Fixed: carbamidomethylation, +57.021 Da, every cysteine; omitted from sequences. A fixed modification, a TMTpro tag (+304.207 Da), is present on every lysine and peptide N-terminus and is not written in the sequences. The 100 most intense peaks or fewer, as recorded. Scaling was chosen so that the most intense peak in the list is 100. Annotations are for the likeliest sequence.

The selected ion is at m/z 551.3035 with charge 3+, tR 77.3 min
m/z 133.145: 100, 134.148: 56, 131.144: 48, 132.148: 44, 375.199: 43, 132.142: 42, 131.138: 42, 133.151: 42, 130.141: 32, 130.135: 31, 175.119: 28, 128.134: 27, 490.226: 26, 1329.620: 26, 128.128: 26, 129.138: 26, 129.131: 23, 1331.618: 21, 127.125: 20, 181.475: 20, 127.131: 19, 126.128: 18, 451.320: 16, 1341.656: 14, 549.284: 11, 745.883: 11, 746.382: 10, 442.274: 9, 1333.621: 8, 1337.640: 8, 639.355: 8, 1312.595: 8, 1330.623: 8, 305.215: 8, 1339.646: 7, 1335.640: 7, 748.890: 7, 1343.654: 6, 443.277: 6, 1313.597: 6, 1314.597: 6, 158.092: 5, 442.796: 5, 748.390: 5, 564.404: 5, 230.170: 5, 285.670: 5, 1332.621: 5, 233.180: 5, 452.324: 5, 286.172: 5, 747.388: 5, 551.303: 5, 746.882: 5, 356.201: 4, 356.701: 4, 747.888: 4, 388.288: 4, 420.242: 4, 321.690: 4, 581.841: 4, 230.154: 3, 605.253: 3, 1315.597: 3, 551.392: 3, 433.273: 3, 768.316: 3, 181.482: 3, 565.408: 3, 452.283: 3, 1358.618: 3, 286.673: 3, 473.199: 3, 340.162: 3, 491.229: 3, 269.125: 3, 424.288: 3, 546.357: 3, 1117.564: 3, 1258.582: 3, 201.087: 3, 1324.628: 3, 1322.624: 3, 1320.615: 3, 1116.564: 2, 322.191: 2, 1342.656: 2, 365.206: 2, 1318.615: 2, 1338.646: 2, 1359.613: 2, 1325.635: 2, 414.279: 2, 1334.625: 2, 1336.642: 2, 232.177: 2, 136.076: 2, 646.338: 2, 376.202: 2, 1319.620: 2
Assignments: 175.119 y1; 375.199 y3; 490.226 y4; 605.253 y5; 768.316 y6; 452.283 b1; 442.796 b2^2; 581.841 b4^2; 639.355 b5^2; 158.092 y1-17; 473.199 y4-17; 424.288 a1; 551.303 p^3; 136.076 immonium Y; 305.215 tag ion; 126.128 tag reporter; 127.125 tag reporter; 127.131 tag reporter; 128.128 tag reporter; 128.134 tag reporter; 129.131 tag reporter; 129.138 tag reporter; 130.135 tag reporter; 130.141 tag reporter; 131.138 tag reporter; 131.144 tag reporter; 132.142 tag reporter; 132.148 tag reporter; 133.145 tag reporter; 133.151 tag reporter; 134.148 tag reporter; 376.202 y3 M+1; 491.229 y4 M+1
Sequence: FKYDDAER [0.99]
Chemical formula: C62[13C]14H116N14[15N]4O22 | Monoisotopic mass: 1650.8863 Da | Bonds covered: 6 of 7

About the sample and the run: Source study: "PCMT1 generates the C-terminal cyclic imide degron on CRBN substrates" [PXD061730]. Species listed for the study: Homo sapiens and Mus musculus. Recorded for this sample: run type: fraction series; material: hippocampus; tmt channels: wild type and Crbn knockout mice (4 each); fraction: 7. enzyme=trypsin. How were the spectra acquired? On Orbitrap Eclipse, using HCD.